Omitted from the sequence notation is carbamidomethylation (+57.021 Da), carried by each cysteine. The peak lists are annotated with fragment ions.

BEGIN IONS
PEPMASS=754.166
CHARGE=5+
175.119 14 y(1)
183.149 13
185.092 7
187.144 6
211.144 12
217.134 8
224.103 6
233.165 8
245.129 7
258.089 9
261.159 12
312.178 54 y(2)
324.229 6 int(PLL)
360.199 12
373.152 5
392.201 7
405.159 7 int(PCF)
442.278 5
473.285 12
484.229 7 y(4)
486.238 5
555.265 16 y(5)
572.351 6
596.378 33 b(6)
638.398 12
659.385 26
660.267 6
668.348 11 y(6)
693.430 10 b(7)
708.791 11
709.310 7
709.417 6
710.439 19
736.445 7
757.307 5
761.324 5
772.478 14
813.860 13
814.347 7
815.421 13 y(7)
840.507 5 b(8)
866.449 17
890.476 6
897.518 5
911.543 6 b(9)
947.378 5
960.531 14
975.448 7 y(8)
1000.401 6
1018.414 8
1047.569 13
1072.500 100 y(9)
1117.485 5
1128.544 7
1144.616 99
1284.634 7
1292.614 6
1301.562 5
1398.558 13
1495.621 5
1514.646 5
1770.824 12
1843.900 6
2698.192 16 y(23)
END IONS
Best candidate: SGKPLLPFATGPPTECTRDENESPIPCFLAGDHR
ID confidence: good
Modifications: only the fixed ones
Formula: C163H252N46O53S2
Calculated monoisotopic mass: 3765.7879 Da
Matched intensity: 37%
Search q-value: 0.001
Protein's organism: Cricetulus griseus
Observed mass: 3765.794 Da

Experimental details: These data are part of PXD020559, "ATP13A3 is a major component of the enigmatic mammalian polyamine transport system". This sample is of Cricetulus griseus origin. The enzyme used for digestion was trypsin. Mass spectrometer used: Q Exactive HF. The software merged each recognised isotope cluster into one peak at charge 1.